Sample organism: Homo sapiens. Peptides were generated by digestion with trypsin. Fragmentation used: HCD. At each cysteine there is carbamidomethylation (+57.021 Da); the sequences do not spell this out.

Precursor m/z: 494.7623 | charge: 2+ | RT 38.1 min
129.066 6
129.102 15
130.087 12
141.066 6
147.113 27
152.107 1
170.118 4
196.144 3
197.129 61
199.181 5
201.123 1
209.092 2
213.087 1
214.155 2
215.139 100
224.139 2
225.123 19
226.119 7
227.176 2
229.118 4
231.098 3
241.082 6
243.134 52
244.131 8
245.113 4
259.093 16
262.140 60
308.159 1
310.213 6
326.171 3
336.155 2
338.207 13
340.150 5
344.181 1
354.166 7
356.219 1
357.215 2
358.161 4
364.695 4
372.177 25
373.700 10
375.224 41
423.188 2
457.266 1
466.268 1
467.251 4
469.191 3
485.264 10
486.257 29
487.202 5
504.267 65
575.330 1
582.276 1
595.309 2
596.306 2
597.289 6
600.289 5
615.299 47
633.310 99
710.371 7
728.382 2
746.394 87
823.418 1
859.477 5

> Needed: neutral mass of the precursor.
From (m/z − 1.00728) × 2 we get 987.510 Da.

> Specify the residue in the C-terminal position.
Lysine (K).

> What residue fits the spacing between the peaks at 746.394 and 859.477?
Between the peaks lies a gap of 113.083, matching leucine or isoleucine (L/I), for which the residue mass is 113.084.

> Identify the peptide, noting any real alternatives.
Q(+0.98)LLEELDK
How sure: confident

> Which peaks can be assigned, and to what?
215.14	a2
633.31	y5
746.39	y6
504.27	y4
262.14	y2
243.13	b2
615.30	y5-H2O
375.22	y3
486.26	y4-H2O
147.11	y1
372.18	internal LEE
225.12	b2-H2O
259.09	internal EE
129.10	y1-H2O
338.21	b3-H2O
130.09	y1-NH3
373.70	y6^2+
485.26	b4
244.13	y2-H2O
354.17	internal LEE-H2O
241.08	internal EE-H2O
340.15	internal ELD-H2O
199.18	internal LL-CO
859.48	y7
487.20	internal EELD
229.12	internal LD
245.11	y2-NH3
358.16	internal ELD
364.70	y6-H2O^2+
467.25	b4-H2O
231.10	internal EE-CO
357.22	y3-H2O
227.18	internal LL
728.38	y6-H2O
457.27	a4
201.12	internal LD-CO
356.22	b3

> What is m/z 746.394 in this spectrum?
m/z 746.394 is labelled y6, which refers to the last 6 residues (LEELDK), charge 1+.